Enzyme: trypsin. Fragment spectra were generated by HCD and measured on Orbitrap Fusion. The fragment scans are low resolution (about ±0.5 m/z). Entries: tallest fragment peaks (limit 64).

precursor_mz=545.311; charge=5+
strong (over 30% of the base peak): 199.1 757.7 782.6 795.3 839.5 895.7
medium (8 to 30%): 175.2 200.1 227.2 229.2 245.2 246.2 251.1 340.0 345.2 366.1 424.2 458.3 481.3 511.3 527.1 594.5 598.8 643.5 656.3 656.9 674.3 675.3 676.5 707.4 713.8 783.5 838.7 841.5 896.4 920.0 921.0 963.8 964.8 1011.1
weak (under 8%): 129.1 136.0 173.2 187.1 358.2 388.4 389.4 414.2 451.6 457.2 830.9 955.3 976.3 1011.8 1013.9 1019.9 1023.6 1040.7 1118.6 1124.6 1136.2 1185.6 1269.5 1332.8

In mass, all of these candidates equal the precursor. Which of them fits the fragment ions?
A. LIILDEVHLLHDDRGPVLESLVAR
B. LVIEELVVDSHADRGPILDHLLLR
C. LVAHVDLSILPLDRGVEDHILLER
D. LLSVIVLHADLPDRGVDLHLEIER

A

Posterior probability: 0.99
Marked peaks: {"175.2": "y1", "345.2": "y3", "173.2": "y3++", "458.3": "y4", "674.3": "y6", "1040.7": "y10", "598.8": "y11++", "713.8": "y13++", "782.6": "y14++", "895.7": "y16++", "963.8": "y17++", "1013.9": "y18++", "757.7": "y20+++", "795.3": "y21+++", "227.2": "b2", "229.2": "y2-NH3", "1023.6": "y10-NH3", "199.1": "a2", "656.3": "y12++ or y6-H2O"}